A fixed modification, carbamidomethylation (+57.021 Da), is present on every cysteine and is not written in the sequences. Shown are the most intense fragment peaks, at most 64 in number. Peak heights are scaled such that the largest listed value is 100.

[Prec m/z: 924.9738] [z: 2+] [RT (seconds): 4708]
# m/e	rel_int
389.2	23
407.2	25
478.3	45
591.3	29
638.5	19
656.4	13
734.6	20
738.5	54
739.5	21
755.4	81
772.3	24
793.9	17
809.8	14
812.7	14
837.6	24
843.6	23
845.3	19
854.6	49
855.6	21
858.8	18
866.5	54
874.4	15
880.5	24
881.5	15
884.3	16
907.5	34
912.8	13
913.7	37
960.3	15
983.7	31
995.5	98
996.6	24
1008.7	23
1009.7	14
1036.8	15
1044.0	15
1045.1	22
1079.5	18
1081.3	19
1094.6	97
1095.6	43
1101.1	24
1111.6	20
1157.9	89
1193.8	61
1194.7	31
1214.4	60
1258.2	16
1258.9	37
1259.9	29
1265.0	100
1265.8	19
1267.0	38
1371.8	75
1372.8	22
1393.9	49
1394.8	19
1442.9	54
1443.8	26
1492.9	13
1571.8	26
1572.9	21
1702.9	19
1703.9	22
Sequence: DQLVEAVVEQFIAEMK - 50% or DQIVEAVVEQFIAEMK - 50%
I/L variants: identical fragment masses.
Marked peaks, taking the likeliest candidate: 407.2 y3+ +EMK, 478.3 y4+ +A, 591.3 y5+ +I, 738.5 y6+ +F, 866.5 y7+ +Q, 995.5 y8+ +E, 1094.6 y9+ +V, 1193.8 y10+ +V, 1393.9 y12+ +EA, 1492.9 y13+ +V, 656.4 b6+, 755.4 b7+ +V, 854.6 b8+ +V, 1111.6 b10+ +EQ, 1371.8 b12+ +FI, 1442.9 b13+ +A, 1571.8 b14+ +E, 1702.9 b15+ +M, 389.2 y3-H2O+, 638.5 b6-H2O+, 739.5 y6+ isotope, 855.6 b8+ isotope, 996.6 y8+ isotope, 1095.6 y9+ isotope, 1194.7 y10+ isotope, 1372.8 b12+ isotope, 1394.8 y12+ isotope, 1443.8 b13+ isotope, 1572.9 b14+ isotope, 1703.9 b15+ isotope

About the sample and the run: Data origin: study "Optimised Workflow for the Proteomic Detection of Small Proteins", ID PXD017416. Origin (species): Bacillus subtilis subsp. subtilis str. 168. Protein digestion was performed with trypsin. Frag. method: CID. Fragment masses are of low resolution, good to about 0.5 m/z.